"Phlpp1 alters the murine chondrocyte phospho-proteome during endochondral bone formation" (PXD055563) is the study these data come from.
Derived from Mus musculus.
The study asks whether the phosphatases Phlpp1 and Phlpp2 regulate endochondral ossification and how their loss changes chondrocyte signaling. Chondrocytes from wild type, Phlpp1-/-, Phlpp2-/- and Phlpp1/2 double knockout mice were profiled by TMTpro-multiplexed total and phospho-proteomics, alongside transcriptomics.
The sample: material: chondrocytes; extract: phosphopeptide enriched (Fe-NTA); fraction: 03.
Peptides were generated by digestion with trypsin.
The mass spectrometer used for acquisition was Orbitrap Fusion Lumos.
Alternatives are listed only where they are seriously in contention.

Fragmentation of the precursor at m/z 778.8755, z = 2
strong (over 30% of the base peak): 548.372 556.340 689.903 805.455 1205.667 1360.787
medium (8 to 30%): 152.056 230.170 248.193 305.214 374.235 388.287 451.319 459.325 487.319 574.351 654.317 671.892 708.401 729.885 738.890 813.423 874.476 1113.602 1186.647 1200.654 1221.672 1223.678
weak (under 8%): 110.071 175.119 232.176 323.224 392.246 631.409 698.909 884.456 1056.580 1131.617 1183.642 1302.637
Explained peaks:
548.37: y2
805.46: y4
305.21: whole tag
451.32: y1
729.89: precursor-H3PO4^2
487.32: b2-H3PO4
654.32: b3-H3PO4
708.40: y3
874.48: y5-H3PO4
Assignment: (+304.21)-S(+79.97)IS(+79.97)PC(+57.02)PK(+304.21)
Estimated probability: 99%
Chemical formula: C49[13C]14H109N11[15N]4O23P2S
Mass error: -0.2 ppm
Matched intensity: 31%
Protein's organism: Mus musculus
Observed mass: 1555.736 Da
Order not shown by the fragments: S1-S3